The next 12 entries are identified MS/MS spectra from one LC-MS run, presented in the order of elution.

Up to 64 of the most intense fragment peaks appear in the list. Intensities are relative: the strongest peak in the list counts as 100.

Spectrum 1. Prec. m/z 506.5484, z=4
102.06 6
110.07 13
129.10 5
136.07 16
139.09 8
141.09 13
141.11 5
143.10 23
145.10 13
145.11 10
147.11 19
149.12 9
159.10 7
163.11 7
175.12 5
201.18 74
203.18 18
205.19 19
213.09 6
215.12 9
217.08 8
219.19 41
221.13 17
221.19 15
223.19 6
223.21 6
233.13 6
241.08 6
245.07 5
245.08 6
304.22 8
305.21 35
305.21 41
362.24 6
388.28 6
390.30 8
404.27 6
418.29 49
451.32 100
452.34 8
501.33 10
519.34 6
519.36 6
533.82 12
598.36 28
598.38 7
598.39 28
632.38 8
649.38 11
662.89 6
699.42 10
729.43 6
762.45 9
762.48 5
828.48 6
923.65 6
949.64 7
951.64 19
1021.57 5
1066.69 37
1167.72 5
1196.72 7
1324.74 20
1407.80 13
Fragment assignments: 451.32 (y1), 598.39 (y2), 699.42 (y3), 828.48 (y4), 418.29 (b1), 519.34 (b2), 951.64 (b3), 1066.69 (b4), 598.36 (b5^2), 1324.74 (b6), 662.89 (b6^2), 501.33 (b2-H2O), 1407.80 (b7-H2O), 390.30 (a1), 923.65 (a3), 649.38 (int(TK(itraq8)D)), 102.06 (imm. E), 305.21 (tag ion)
Sequence: (itraq8)-LTK(itraq8)DEETFK(itraq8) - 0.99
Monoisotopic mass: 2022.1765 Da
Residues whose order the peaks leave open: none

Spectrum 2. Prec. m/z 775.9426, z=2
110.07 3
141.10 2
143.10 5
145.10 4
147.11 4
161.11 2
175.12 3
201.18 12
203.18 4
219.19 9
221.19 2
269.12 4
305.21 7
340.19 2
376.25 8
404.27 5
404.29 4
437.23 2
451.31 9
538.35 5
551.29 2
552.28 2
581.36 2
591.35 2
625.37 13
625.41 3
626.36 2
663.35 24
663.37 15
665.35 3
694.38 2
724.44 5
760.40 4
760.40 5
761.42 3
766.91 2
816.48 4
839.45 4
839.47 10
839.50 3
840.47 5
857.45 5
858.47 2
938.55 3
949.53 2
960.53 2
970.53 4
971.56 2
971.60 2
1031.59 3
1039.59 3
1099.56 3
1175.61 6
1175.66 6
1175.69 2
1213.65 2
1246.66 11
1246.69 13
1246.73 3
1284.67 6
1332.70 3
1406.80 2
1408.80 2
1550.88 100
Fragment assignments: 175.12 (y1), 1031.59 (y10), 1175.66 (y12), 376.25 (b1), 591.35 (b4), 949.53 (b8), 551.29 (y11-NH3^2), 305.21 (tag ion)
Sequence: (itraq8)-AGSAASLSTLVNR - 0.90
Monoisotopic mass: 1549.8731 Da
Species: Arachis hypogaea
Residues whose order the peaks leave open: G2-S3, A5-S8, T9-N12

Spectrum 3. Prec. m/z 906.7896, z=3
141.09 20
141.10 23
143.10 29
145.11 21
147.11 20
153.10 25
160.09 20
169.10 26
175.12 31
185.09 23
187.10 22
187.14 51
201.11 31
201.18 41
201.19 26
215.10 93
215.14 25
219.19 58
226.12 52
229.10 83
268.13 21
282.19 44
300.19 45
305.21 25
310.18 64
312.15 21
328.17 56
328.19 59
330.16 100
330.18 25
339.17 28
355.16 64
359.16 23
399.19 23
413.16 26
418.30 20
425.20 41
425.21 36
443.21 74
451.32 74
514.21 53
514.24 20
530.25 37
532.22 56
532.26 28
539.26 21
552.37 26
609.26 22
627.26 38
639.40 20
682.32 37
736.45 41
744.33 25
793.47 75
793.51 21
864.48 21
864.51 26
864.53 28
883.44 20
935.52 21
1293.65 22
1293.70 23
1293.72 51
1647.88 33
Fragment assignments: 451.32 (y1), 552.37 (y2), 639.40 (y3), 736.45 (y4), 793.47 (y5), 864.51 (y6), 1293.70 (y11), 215.10 (b2), 443.21 (b4), 530.25 (b5), 744.33 (b7), 310.18 (b3-H2O), 425.20 (b4-H2O), 627.26 (b6-H2O), 300.19 (a3), 226.12 (int(PAG)), 312.15 (int(DVP)), 330.16 (int(TLD)), 355.16 (int(PAGE)), 399.19 (int(SDVP)), 305.21 (tag ion)
Sequence: (ac)-ATLDSDVPMVPAGEPSSSAAGPSTK(itraq8) - 0.90
Monoisotopic mass: 2717.3372 Da
Residues whose order the peaks leave open: A1-T2, L3-D4, D6-V7, P8-E14, P15-A19

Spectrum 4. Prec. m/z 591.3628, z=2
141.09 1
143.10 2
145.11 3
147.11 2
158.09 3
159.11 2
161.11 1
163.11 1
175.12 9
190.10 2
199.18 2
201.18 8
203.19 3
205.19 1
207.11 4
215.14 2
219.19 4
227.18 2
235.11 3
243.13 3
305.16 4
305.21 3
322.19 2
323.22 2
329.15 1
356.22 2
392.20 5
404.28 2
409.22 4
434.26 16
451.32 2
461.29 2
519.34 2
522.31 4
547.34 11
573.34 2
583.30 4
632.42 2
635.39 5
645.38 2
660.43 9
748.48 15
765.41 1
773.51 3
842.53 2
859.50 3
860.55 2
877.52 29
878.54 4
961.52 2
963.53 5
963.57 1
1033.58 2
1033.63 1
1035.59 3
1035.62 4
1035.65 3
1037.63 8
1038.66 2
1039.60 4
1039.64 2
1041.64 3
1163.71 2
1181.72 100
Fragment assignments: 175.12 (y1), 322.19 (y2), 409.22 (y3), 522.31 (y4), 635.39 (y5), 748.48 (y6), 434.26 (b1), 547.34 (b2), 660.43 (b3), 773.51 (b4), 860.55 (b5), 158.09 (y1-NH3), 305.16 (y2-NH3), 392.20 (y3-NH3), 842.53 (b5-H2O), 519.34 (a2), 632.42 (a3), 1181.72 (parent), 305.21 (tag ion)
Sequence: (itraq8)-ELLISFR - 0.95
Monoisotopic mass: 1180.7123 Da
Residues whose order the peaks leave open: none

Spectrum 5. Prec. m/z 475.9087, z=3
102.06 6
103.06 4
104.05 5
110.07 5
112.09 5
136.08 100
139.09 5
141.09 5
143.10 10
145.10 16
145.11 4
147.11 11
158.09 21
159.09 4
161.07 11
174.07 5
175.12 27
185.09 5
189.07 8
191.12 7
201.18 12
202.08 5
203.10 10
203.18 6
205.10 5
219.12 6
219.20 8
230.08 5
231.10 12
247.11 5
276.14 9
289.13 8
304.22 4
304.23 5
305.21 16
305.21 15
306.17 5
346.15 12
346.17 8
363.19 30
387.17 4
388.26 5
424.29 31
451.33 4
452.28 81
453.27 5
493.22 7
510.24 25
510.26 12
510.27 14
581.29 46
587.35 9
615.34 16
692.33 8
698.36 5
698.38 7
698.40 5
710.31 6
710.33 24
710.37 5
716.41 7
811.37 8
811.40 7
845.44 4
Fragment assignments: 175.12 (y1), 363.19 (y3), 510.26 (y4), 581.29 (y5), 710.33 (y6), 811.37 (y7), 452.28 (b1), 615.34 (b2), 716.41 (b3), 845.44 (b4), 158.09 (y1-NH3), 289.13 (y2-NH3), 346.15 (y3-NH3), 493.22 (y4-NH3), 692.33 (y6-H2O), 698.38 (b3-H2O), 424.29 (a1), 587.35 (a2), 161.07 (int(GM-CO)), 189.07 (int(GM)), 191.12 (int(AF-CO)), 203.10 (int(TE-CO)), 219.12 (int(AF)), 231.10 (int(TE)), 276.14 (int(AFG)), 102.06 (imm. E), 104.05 (imm. M), 112.09 (imm. R-NH3), 136.08 (imm. Y), 305.21 (tag ion)
Sequence: (itraq8)-FYTEAFGMR - 0.99
Monoisotopic mass: 1424.7065 Da
Species: Arachis hypogaea
Residues whose order the peaks leave open: G7-M8

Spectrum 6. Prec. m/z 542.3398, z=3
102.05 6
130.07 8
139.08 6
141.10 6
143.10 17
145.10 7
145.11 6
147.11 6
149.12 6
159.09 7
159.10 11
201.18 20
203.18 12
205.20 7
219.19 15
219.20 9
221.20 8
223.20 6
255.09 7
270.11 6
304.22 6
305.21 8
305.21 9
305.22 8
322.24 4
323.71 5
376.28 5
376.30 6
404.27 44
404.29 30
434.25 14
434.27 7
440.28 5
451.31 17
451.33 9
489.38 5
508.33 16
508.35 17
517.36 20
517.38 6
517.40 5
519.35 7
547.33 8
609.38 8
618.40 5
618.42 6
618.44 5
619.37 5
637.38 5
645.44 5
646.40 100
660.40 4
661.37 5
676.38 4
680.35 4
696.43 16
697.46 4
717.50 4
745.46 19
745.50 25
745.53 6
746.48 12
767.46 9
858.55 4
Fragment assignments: 451.33 (y1), 508.35 (y2), 609.38 (y3), 696.43 (y4), 767.46 (y5), 404.27 (b1), 517.36 (b2), 646.40 (b3), 858.55 (b5), 489.38 (a2), 618.42 (a3)
Sequence: (itraq8)-VLEVIASTGK(itraq8) - 0.99
Monoisotopic mass: 1624.0021 Da
Residues whose order the peaks leave open: V4-I5

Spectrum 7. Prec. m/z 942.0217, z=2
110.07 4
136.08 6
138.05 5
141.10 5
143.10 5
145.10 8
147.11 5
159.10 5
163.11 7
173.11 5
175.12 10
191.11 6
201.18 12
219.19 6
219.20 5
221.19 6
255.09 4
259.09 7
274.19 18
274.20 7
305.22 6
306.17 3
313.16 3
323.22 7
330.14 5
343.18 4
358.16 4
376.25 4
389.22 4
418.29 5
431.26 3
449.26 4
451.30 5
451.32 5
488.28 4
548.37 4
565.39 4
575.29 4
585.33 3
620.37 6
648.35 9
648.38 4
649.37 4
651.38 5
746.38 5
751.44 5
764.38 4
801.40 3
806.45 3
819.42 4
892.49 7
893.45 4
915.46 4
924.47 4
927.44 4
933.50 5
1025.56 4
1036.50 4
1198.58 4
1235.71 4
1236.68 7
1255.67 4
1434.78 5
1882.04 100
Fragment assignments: 175.12 (y1), 274.19 (y2), 488.28 (y4), 1434.78 (y12), 449.26 (b2), 648.35 (b4), 892.49 (b6), 431.26 (b2-H2O), 933.50 (parent-NH3^2), 136.08 (imm. Y)
Sequence: (itraq8)-GSAQPFYQVLVDVR - 0.90
Monoisotopic mass: 1882.0256 Da
Residues whose order the peaks leave open: G1-S2, A3-Q4, P5-F6, Y7-L10, V11-D12

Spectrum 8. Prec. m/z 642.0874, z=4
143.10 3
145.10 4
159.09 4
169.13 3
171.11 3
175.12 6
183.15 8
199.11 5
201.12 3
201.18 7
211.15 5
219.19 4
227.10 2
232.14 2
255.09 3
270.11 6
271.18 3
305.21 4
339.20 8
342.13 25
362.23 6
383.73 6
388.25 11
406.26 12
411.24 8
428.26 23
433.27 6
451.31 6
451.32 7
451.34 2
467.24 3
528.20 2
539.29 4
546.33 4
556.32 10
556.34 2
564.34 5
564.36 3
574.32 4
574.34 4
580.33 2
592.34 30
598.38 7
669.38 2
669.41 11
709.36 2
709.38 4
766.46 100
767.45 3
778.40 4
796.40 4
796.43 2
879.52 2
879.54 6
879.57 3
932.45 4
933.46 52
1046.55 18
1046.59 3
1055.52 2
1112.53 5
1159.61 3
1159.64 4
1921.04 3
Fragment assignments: 451.32 (y1), 598.38 (y2), 669.41 (y3), 362.23 (b1), 433.27 (b2), 580.33 (b3), 709.38 (b4), 796.40 (b5), 1055.52 (b8), 1112.53 (b9), 879.52 (y5-H2O), 778.40 (b5-H2O), 305.21 (tag ion)
Sequence: (itraq8)-GAFESMGAGLAMSPGDIAFK(itraq8) - 0.90
Monoisotopic mass: 2564.3228 Da
Species: Arachis hypogaea
Residues whose order the peaks leave open: M6-A8, L10-I17

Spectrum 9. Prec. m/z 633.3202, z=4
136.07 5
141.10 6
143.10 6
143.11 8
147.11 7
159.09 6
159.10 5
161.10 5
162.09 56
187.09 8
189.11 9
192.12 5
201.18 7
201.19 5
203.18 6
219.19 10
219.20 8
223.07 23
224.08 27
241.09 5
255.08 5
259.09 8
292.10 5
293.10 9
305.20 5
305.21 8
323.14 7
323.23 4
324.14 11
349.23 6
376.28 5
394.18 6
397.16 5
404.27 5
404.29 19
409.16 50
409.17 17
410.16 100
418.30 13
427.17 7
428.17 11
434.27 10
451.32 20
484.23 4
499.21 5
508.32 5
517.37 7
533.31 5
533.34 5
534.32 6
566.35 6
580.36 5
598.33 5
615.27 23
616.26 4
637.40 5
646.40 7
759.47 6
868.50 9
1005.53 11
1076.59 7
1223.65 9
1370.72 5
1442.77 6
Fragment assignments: 404.29 (b1), 868.50 (b5), 1005.53 (b6), 1076.59 (b7), 1223.65 (b8), 1370.72 (b9), 376.28 (a1), 136.07 (imm. Y), 305.21 (tag ion)
Sequence: (itraq8)-VPYGFHAFFVTEDQLQEQA - 0.90
Monoisotopic mass: 2529.2483 Da
Residues whose order the peaks leave open: P2-F5, V10-A19

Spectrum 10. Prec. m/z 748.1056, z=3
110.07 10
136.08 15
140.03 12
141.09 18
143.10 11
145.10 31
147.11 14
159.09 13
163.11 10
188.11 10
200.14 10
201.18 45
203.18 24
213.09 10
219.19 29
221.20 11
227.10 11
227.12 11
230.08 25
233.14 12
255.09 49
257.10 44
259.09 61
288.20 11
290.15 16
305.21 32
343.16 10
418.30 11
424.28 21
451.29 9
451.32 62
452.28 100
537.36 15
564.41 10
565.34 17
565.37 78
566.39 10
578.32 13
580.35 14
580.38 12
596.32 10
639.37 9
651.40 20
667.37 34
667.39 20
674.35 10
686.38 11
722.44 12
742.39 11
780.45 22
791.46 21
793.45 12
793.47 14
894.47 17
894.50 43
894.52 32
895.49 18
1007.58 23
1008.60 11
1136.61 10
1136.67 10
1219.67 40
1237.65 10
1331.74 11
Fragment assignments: 451.32 (y1), 651.40 (y3), 722.44 (y4), 793.47 (y5), 452.28 (b1), 667.37 (b4), 780.45 (b5), 894.50 (b6), 1007.58 (b7), 1136.61 (b8), 1237.65 (b9), 578.32 (b3-H2O), 1219.67 (b9-H2O), 424.28 (a1), 343.16 (int(AAAE)), 305.21 (tag ion)
Sequence: (itraq8)-FGSALNIETLVAAAEK(itraq8) - 0.99
Monoisotopic mass: 2241.2830 Da
Residues whose order the peaks leave open: G2-A4, L10-V11, A14-E15

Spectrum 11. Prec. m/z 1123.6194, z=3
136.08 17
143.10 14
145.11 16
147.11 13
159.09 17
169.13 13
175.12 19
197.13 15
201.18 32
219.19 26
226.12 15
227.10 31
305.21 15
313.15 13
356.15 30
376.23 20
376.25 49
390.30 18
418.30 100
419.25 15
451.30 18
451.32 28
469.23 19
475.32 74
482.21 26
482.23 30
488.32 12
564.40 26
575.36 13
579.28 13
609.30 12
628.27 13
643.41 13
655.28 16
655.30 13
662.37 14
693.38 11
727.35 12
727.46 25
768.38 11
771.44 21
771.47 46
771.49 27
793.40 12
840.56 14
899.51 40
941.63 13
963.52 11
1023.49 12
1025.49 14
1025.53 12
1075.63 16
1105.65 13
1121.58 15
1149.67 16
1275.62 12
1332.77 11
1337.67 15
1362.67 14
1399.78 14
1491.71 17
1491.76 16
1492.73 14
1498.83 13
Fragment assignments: 451.32 (y1), 564.40 (y2), 727.46 (y3), 840.56 (y4), 1332.77 (y8), 376.25 (b1), 475.32 (b2), 643.41 (b4), 771.47 (b5), 313.15 (int(PQS)), 609.30 (int(PAQPQS)), 628.27 (int(PQSWE)), 655.30 (int(PEELAD)), 136.08 (imm. Y), 159.09 (imm. W)
Sequence: (itraq8)-AVPAQPQSWEVPEELADLYTIYLK(itraq8) - 0.90
Monoisotopic mass: 3367.8165 Da
Residues whose order the peaks leave open: P3-A4, P6-A16, D17-T20

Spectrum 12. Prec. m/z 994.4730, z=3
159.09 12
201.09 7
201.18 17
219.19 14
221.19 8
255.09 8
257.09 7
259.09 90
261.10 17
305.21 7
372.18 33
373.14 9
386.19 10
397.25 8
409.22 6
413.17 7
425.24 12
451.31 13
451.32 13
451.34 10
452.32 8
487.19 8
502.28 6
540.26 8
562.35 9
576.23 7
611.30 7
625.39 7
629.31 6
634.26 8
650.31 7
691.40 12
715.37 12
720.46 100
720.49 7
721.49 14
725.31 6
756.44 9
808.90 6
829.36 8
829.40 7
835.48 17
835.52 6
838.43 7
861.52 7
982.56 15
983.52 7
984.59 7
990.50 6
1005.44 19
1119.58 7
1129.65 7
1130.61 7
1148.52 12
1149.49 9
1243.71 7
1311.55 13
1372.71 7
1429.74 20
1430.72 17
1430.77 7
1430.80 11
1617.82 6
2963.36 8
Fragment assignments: 409.22 (y3), 829.40 (y7), 1148.52 (y10), 1311.55 (y11), 562.35 (b3), 691.40 (b4), 861.52 (b6), 1119.58 (b8), 159.09 (imm. W)
Sequence: (itraq8)-SVAEVAEEIWDHYGFDFGTDFSR - 0.90
Monoisotopic mass: 2980.3822 Da
Residues whose order the peaks leave open: S1-A3, V5-A6, I9-H12, G14-D16, F17-D20, F21-R23

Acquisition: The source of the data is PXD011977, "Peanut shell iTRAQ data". Biological source: Arachis hypogaea. Sample details: run type: fraction series; material: shell; extract: high-pH reversed-phase peptide fraction; itraq channels: mixed treatment conditions. Proteins were cut into peptides with trypsin. Instrument for these spectra: TripleTOF 5600.